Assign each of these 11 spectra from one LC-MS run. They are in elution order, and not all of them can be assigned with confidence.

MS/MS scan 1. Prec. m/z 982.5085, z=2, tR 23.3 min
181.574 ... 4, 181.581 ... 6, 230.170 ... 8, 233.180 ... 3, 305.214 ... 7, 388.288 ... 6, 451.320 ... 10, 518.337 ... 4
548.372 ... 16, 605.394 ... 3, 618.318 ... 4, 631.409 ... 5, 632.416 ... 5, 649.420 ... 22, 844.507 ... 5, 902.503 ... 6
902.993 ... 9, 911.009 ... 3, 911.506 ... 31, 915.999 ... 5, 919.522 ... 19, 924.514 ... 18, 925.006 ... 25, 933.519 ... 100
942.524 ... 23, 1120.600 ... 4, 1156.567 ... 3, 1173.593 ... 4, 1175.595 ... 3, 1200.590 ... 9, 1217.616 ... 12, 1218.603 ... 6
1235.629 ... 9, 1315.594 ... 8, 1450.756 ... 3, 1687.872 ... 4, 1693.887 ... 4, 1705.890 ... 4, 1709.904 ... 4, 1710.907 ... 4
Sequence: (+304.21)-GRRTSEEDT(+79.97)PK(+304.21) (medium) or (+304.21)-GRRTS(+79.97)EEDTPK(+304.21) (very low)
These differ only in where the modification sits.
Peak assignments (best match): 305.21: cleaved tag | 451.32: y(1) | 518.34: b(2) | 548.37: y(2) | 618.32: b(8)^2+ | 631.41: y(3)-H3PO4 | 844.51: b(5)-H2O | 933.52: parent-H3PO4^2+ | 1120.60: b(7) | 1217.62: b(8)-H2O | 1218.60: b(8)-NH3 | 1235.63: b(8)

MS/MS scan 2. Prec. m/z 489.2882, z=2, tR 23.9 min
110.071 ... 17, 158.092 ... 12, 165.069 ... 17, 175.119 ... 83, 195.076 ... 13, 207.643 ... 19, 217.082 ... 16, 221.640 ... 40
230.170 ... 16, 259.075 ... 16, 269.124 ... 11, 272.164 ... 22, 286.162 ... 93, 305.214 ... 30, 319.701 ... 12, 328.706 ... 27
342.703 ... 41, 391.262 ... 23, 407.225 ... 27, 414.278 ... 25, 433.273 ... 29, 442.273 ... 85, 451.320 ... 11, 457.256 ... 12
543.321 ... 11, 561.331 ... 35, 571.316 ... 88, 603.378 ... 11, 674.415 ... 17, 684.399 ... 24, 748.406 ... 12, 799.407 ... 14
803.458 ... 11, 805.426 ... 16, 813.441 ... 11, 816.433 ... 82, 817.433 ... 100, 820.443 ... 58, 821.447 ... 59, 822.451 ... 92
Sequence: (+304.21)-AGAVAER (fairly high)
Formula: C35[13C]7H73N11[15N]2O13; Intensity explained: 14%
Peak assignments: 158.09: y(1)-NH3 | 175.12: y(1) | 305.21: cleaved tag | 433.27: b(2) | 603.38: b(4) | 674.42: b(5) | 803.46: b(6)

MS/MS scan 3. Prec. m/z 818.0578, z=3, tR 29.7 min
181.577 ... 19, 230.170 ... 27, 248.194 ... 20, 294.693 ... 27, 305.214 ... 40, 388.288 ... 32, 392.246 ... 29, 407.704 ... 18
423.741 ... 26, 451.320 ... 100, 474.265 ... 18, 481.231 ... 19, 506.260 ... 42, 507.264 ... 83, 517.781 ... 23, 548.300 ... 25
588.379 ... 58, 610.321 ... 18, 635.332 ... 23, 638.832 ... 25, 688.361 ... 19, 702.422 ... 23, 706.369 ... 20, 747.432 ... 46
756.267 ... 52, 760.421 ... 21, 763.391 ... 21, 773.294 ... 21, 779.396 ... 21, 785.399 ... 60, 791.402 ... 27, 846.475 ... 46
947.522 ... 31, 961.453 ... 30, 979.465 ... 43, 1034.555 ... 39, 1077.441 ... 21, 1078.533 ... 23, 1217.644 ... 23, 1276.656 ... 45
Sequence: (+304.21)-SSS(+79.97)SAGSEVGGQSTGSNHK(+304.21) (low) or (+304.21)-SSSS(+79.97)AGSEVGGQSTGSNHK(+304.21) (very low) or (+304.21)-SS(+79.97)SSAGSEVGGQSTGSNHK(+304.21) (very low)
These differ only in where the modification sits.
Peak assignments (best match): 294.69: y(2)^2+ | 305.21: cleaved tag | 392.25: b(1) | 423.74: y(5)^2+ | 451.32: y(1) | 474.27: y(6)^2+ | 517.78: y(7)^2+ | 548.30: b(3)-H3PO4 | 588.38: y(2) | 610.32: y(9)^2+ | 635.33: b(4)-H3PO4 | 638.83: y(10)^2+ | 688.36: y(11)^2+ | 702.42: y(3) | 706.37: b(5)-H3PO4 | 763.39: b(6)-H3PO4 | 785.40: parent-H3PO4^3+ | 846.48: y(5) | 947.52: y(6) | 979.47: b(8)-H3PO4 | 1034.56: y(7) | 1077.44: b(8) | 1078.53: b(9)-H3PO4 | 1276.66: y(10)

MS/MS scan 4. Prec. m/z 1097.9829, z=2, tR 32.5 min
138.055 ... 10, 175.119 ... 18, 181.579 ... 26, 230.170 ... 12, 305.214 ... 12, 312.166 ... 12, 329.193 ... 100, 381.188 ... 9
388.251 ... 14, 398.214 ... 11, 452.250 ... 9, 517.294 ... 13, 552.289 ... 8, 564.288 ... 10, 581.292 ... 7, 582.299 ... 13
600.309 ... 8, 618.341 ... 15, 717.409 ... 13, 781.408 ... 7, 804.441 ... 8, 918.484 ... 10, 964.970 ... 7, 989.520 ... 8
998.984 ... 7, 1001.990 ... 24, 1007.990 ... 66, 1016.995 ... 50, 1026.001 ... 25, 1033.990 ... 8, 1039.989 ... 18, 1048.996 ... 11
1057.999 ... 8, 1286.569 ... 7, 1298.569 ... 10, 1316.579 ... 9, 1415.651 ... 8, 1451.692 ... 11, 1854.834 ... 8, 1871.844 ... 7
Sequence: (+304.21)-M(+15.99)ETVSNASSSSNPSS(+79.97)PGR (medium) or (+304.21)-M(+15.99)ETVSNASSSS(+79.97)NPSSPGR (very low) or (+304.21)-M(+15.99)ETVS(+79.97)NASSSSNPSSPGR (very low) or (+304.21)-M(+15.99)ETVSNAS(+79.97)SSSNPSSPGR (very low)
These differ only in where the modification sits.
Peak assignments (best match): 175.12: y(1) | 305.21: cleaved tag | 312.17: y(3)-NH3 | 329.19: y(3) | 398.21: y(4)-H3PO4 | 452.25: b(1) | 517.29: b(2)-CH4SO | 581.29: b(2) | 582.30: y(6)-H3PO4 | 618.34: b(3)-CH4SO | 717.41: b(4)-CH4SO | 781.41: b(4) | 804.44: b(5)-CH4SO | 918.48: b(6)-CH4SO | 989.52: b(7)-CH4SO | 1049.00: parent-H3PO4^2+ | 1316.58: y(14)-H3PO4 | 1415.65: y(15)-H3PO4 | 1451.69: b(12)-CH4SO

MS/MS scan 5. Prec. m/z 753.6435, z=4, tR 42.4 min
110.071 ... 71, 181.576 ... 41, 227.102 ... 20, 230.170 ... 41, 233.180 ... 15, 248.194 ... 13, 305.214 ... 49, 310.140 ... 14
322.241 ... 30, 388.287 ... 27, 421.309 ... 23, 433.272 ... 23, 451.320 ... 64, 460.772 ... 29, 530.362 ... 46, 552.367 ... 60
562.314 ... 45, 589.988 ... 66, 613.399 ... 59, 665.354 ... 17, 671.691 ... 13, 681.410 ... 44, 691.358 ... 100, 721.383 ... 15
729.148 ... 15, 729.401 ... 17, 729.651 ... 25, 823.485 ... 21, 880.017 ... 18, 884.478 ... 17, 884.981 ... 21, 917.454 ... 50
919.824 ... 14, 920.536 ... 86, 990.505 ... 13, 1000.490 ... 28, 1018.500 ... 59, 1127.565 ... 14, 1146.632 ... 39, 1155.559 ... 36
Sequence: (+304.21)-QEEPETHPK(+304.21)T(+79.97)PEPAAETK(+304.21) (high)
Formula: C110[13C]21H211N26[15N]6O45P; Intensity explained: 73%
Peak assignments: 110.07: H immonium | 227.10: internal EP | 305.21: cleaved tag | 433.27: b(1) | 451.32: y(1) | 460.77: y(6)^2+ | 530.36: internal PK(+304.21) | 552.37: y(2) | 562.31: b(2) | 665.35: y(12)^3+ | 681.41: y(3) | 691.36: b(3) | 729.15: parent-H3PO4^4+ | 729.40: parent-H3PO4^4+ 13C | 729.65: parent-H3PO4^4+ 13C2 | 823.49: y(5) | 880.02: y(11)-H3PO4^2+ | 884.48: b(10)-H3PO4^2+ | 884.98: b(10)-H3PO4^2+ 13C | 917.45: b(5) | 920.54: y(6) | 990.51: a(6) | 1000.49: b(6)-H2O | 1018.50: b(6) | 1127.57: a(7) | 1146.63: y(8) | 1155.56: b(7)

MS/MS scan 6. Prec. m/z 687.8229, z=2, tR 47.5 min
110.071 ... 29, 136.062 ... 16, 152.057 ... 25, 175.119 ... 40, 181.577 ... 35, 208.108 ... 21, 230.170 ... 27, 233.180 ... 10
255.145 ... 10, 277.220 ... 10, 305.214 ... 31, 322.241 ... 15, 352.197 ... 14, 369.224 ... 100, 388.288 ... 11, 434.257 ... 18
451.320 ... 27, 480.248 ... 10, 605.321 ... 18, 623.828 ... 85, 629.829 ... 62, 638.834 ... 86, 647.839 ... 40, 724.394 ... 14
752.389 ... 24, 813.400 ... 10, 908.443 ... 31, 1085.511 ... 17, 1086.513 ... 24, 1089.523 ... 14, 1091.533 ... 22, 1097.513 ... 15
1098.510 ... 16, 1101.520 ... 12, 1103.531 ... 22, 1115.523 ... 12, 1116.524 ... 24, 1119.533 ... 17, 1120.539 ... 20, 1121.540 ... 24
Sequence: (+304.21)-ENGFSS(+79.97)PPR (fairly high) or (+304.21)-ENGFS(+79.97)SPPR (very low)
These differ only in where the modification sits.
Formula: C50[13C]7H89N14[15N]2O21P; Intensity explained: 37%
Peak assignments (best match): 175.12: y(1) | 255.15: y(2)-NH3 | 305.21: cleaved tag | 352.20: y(3)-NH3 | 369.22: y(3) | 434.26: b(1) | 605.32: b(3) | 638.83: parent-H3PO4^2+ | 724.39: a(4) | 752.39: b(4) | 908.44: b(6)-H3PO4

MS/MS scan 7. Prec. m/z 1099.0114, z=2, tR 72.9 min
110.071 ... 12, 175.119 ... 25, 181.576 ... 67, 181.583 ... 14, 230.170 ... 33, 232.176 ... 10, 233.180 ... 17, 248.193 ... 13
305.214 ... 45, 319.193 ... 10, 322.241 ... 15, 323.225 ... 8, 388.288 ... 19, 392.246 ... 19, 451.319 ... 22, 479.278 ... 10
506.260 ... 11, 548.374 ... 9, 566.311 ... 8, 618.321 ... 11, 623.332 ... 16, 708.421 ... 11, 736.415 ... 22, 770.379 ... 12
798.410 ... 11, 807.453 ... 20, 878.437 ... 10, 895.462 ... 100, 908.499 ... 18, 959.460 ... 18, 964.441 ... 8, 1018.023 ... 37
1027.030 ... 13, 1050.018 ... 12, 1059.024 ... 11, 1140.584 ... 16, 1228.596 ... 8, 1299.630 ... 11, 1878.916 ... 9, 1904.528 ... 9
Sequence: (+304.21)-SSSGLATYS(+79.97)PPM(+15.99)GAVSER (high)
Formula: C83[13C]7H147N22[15N]2O35PS; Intensity explained: 48%
Peak assignments: 175.12: y(1) | 305.21: cleaved tag | 392.25: b(1) | 479.28: b(2) | 566.31: b(3) | 618.32: y(6) | 623.33: b(4) | 708.42: a(5) | 736.42: b(5) | 798.41: y(8)-CH4SO | 807.45: b(6) | 895.46: y(9)-CH4SO | 908.50: b(7) | 959.46: y(9) | 1050.02: parent-H3PO4^2+ | 1140.58: b(9)-H3PO4

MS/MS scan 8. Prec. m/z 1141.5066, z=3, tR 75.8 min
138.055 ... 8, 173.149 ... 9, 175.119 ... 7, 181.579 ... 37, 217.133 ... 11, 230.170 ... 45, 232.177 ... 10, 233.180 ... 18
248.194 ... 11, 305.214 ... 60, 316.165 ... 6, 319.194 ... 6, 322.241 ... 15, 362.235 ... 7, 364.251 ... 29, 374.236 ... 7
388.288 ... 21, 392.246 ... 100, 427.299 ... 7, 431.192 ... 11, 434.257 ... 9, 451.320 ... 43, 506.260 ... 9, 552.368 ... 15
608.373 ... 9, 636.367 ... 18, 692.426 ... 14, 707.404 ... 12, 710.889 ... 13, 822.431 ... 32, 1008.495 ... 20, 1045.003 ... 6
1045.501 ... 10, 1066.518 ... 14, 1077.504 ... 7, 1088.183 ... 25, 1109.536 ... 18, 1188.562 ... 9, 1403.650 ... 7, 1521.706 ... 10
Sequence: (+304.21)-SPFADGETPEM(+15.99)C(+57.02)M(+15.99)DNIRESEAS(+79.97)TK(+304.21) (fairly high)
Formula: C125[13C]14H223N32[15N]4O55PS3; Intensity explained: 55%
Peak assignments: 305.21: cleaved tag | 316.17: internal PFA | 364.25: a(1) | 392.25: b(1) | 431.19: internal PFAD | 451.32: y(1) | 552.37: y(2) | 608.37: a(3) | 636.37: b(3) | 692.43: y(4)-H3PO4 | 707.40: b(4) | 710.89: y(10)-H3PO4^2+ | 822.43: b(5) | 1008.50: b(7) | 1109.54: b(8)

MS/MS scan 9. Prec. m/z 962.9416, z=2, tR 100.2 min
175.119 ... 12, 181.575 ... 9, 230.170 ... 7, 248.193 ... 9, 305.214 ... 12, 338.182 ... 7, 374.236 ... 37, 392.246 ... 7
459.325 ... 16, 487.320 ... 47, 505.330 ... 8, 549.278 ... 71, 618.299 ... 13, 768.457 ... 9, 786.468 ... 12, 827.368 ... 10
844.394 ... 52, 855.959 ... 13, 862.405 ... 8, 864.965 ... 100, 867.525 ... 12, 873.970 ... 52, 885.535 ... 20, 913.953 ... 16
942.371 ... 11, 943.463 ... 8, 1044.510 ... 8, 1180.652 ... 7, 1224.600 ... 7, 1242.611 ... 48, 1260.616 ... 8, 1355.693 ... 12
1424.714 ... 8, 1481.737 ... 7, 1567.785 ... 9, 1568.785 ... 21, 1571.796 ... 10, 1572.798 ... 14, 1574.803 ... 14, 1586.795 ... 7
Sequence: (+304.21)-S(+79.97)LPTTVPES(+79.97)PNYR (high)
Formula: C72[13C]7H128N18[15N]2O31P2; Intensity explained: 46%
Peak assignments: 175.12: y(1) | 305.21: cleaved tag | 338.18: y(2) | 487.32: b(2)-H3PO4 | 549.28: y(4) | 618.30: y(5)-H3PO4 | 786.47: b(5)-H3PO4 | 844.39: y(7)-H3PO4 | 885.54: b(6)-H3PO4 | 913.95: parent-H3PO4^2+ | 942.37: y(7) | 943.46: y(8)-H3PO4 | 1044.51: y(9)-H3PO4 | 1242.61: y(11)-H3PO4 | 1355.69: y(12)-H3PO4

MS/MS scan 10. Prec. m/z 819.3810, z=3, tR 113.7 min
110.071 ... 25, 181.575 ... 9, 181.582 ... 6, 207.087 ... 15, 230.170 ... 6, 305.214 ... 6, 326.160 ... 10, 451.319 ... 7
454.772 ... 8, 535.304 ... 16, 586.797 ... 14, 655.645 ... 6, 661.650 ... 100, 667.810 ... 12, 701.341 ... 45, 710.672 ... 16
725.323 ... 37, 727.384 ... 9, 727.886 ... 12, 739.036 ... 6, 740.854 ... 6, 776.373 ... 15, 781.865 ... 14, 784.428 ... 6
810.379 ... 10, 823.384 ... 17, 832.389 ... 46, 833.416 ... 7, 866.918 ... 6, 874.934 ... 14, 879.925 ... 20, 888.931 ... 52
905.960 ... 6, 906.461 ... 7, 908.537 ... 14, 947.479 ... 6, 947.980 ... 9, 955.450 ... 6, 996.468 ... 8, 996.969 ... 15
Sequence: (+304.21)-TEPSGDRDGDDLTLHS(+79.97)FLP (medium) or (+304.21)-TEPSGDRDGDDLT(+79.97)LHSFLP (very low)
These differ only in where the modification sits.
Peak assignments (best match): 110.07: H immonium | 305.21: cleaved tag | 535.30: b(2) | 667.81: b(10)^2+ | 725.32: b(11)^2+ | 781.87: b(12)^2+ | 823.38: b(13)-H2O^2+ | 832.39: b(13)^2+ | 879.93: b(14)-H2O^2+ | 888.93: b(14)^2+

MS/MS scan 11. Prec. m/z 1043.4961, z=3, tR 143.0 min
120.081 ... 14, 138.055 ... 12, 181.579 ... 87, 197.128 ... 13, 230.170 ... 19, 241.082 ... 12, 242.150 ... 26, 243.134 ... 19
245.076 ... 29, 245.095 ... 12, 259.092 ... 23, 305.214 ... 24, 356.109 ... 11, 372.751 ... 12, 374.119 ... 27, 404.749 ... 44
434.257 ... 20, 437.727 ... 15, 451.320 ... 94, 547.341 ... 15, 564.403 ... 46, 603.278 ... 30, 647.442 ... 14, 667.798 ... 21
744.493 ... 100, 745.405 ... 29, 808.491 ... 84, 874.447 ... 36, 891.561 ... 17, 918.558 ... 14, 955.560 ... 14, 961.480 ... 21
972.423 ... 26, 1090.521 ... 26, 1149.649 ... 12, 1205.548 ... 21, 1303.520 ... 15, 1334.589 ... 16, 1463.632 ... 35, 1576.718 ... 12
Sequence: (+304.21)-ELS(+79.97)EESEDEELQLEEFPM(+15.99)LK(+304.21) (high)
Formula: C120[13C]14H213N24[15N]4O52PS; Intensity explained: 81%
Peak assignments: 120.08: F immonium | 241.08: internal EE-H2O | 242.15: internal LQ | 243.13: internal EL | 245.08: internal ED | 245.10: internal PM(+15.99) | 259.09: internal EE | 305.21: cleaved tag | 356.11: internal EDE-H2O | 372.75: y(4)-CH4SO^2+ | 374.12: internal EDE | 404.75: y(4)^2+ | 434.26: b(1) | 451.32: y(1) | 547.34: b(2) | 564.40: y(2) | 647.44: y(3)-CH4SO | 744.49: y(4)-CH4SO | 745.41: b(4)-H3PO4 | 808.49: y(4) | 874.45: b(5)-H3PO4 | 891.56: y(5)-CH4SO | 955.56: y(5) | 961.48: b(6)-H3PO4 | 972.42: b(5) | 1090.52: b(7)-H3PO4 | 1149.65: y(7)-CH4SO | 1205.55: b(8)-H3PO4 | 1303.52: b(8) | 1334.59: b(9)-H3PO4 | 1463.63: b(10)-H3PO4 | 1576.72: b(11)-H3PO4

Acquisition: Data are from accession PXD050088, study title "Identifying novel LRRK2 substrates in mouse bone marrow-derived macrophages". Species of origin: Mus musculus. Experimental condition: material: bone marrow-derived macrophages. Enzyme: trypsin. Mass spectrometer Orbitrap Eclipse, fragmentation HCD.